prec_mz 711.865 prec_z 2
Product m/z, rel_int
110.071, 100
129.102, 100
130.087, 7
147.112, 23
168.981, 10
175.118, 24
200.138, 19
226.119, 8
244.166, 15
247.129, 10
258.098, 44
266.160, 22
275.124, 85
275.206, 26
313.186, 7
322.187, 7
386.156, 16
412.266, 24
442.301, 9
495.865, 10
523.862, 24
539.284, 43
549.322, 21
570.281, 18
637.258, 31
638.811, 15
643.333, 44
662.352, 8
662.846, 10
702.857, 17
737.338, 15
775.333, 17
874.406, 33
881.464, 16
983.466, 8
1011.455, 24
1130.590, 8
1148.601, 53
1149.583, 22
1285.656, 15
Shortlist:
1) HHEEEIVHHKK (99%)
Modifications: none; Molecular formula: C62H95N21O18; Calculated mass: 1421.7164 Da; Matched intensity: 66%; Bonds covered: 7 of 10; Protein's organism: Macaca mulatta; Residues whose order the peaks leave open: E3-I6
What each peak is:
  147.11 y1
  275.21 y2
  412.27 y3
  549.32 y4
  1148.60 y9
  1285.66 y10
  643.33 y10^2
  275.12 b2
  775.33 b6
  874.41 b7
  1011.46 b8
  638.81 b10^2
  129.10 y1-H2O
  130.09 y1-NH3
  1130.59 y9-H2O
  386.16 b3-H2O
  247.13 a2
  983.47 a8
  702.86 parent-H2O^2
  266.16 int(HK)
  110.07 immonium H

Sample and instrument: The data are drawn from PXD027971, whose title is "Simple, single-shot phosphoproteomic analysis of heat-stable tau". Species listed for the study: Macaca mulatta and Rattus norvegicus. Experimental condition: material: dorsolateral prefrontal cortex; time: 15.5 years of age; age group: young; extract: heat-stable fraction, total lysate (unenriched). Proteins were cut into peptides with trypsin. Measured on Q Exactive.